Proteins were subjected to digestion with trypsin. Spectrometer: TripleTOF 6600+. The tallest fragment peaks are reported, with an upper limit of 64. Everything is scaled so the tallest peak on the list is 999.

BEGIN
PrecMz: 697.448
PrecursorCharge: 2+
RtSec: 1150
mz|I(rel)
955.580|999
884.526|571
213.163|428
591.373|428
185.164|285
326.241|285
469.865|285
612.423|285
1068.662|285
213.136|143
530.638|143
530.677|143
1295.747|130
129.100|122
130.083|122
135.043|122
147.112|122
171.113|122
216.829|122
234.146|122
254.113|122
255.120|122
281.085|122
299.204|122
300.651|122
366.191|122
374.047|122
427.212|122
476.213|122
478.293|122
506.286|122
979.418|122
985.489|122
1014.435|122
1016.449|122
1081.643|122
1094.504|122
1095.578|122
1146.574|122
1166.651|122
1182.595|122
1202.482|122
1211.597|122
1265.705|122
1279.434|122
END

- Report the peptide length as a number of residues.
  13 residues long.

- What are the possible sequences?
  LVIIAGNTPVLRK
Confidence: very strong, 99%

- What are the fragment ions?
  y1: 147.112
a2: 185.164
b2: 213.163
b3: 326.241
y9++: 478.293
y11++: 591.373
y5: 612.423
y8: 884.526
y9: 955.580
y10: 1068.662

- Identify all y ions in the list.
  y1, y5, y8, y9, y10 and y11.

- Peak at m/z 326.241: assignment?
  The ion at m/z 326.241 is b3, corresponding to the first 3 residues (LVI), charge 1+.

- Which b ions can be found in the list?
  b2 and b3.

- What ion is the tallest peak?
  The signal at m/z 955.580 is annotated y9: the last 9 residues (AGNTPVLRK), charge 1+.